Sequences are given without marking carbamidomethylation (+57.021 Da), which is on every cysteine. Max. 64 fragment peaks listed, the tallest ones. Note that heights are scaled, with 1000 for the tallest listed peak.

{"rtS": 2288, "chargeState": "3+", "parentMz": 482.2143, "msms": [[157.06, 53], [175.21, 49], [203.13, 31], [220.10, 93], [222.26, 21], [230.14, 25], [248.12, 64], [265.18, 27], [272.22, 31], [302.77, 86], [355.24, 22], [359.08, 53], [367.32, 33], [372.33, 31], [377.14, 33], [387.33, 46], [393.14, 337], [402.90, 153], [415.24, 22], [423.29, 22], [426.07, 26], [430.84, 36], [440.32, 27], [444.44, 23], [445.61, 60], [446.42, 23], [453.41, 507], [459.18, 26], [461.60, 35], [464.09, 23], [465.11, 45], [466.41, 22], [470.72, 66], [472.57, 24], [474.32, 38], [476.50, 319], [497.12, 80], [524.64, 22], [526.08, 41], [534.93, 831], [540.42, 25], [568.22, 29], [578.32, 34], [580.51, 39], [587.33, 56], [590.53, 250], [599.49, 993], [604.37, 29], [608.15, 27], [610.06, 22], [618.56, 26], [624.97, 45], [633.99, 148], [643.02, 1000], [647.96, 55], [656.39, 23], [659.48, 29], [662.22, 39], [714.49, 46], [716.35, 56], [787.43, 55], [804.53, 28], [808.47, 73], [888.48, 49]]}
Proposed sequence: CSEYTAEICRR 0.99
Calculated monoisotopic mass: 1443.6235 Da
Precursor error: -1.7 ppm
Share of listed intensity explained: 69%
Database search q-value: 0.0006
Organism: Pogona vitticeps
Interpreted peaks: 643.02 (y10++), 599.49 (y9++), 534.93 (y8++), 453.41 (y7++), 476.50 (precursor-H2O+++), 590.53 (y9-H2O++), 402.90 (y6++), 633.99 (y10-H2O++), 220.10 (a2), 302.77 (y7+++ or y4++), 248.12 (b2), 175.21 (y1), 367.32 (y5++), 377.14 (b3), 604.37 (y4), 804.53 (y6)

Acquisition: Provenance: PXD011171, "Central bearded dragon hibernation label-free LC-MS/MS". Taxonomy: Pogona vitticeps. Protein digestion was performed with trypsin. Instrument = Orbitrap Fusion Lumos. Expect fragment mass errors of up to 0.5 m/z.